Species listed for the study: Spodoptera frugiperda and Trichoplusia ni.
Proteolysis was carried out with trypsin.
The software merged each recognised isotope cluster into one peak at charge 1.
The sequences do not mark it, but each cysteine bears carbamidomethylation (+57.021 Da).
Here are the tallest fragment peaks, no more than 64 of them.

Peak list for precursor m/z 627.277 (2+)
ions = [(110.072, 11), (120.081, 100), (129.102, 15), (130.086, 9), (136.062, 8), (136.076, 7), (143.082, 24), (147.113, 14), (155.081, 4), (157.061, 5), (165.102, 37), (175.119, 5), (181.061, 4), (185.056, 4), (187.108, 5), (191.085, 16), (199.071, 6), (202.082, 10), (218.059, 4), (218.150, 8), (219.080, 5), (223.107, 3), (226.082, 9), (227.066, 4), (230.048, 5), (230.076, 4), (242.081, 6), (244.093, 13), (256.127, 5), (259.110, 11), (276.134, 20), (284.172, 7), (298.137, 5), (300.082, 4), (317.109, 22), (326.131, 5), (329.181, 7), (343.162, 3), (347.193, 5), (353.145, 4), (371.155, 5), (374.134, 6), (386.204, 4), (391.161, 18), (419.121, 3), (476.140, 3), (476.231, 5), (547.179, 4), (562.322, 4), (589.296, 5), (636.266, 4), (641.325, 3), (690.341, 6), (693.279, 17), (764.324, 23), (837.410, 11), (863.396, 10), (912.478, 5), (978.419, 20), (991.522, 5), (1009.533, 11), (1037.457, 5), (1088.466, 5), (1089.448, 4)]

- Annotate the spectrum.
    147.113 y1 +K
  218.150 y2 +A
  347.193 y3 +E
  476.231 y4 +E
  636.266 y5 +C
  764.324 y7 +AG
  863.396 y8 +V
  978.419 y9 +D
  276.134 b2 +FQ
  391.161 b3 +D
  129.102 y1-H2O
  130.086 y1-NH3
  329.181 y3-H2O
  1088.466 y10-H2O
  259.110 b2-NH3
  374.134 b3-NH3
  218.059 internal GC
  244.093 internal QD
  343.162 internal QDV
  419.121 internal CEE
  120.081 immonium F

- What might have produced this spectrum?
  FQDVAGCEEAK
ID confidence: 99%
Lower-ranked matches: none

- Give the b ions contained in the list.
  b2 and b3.

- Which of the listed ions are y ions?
  y1, y2, y3, y4, y5, y7, y8 and y9.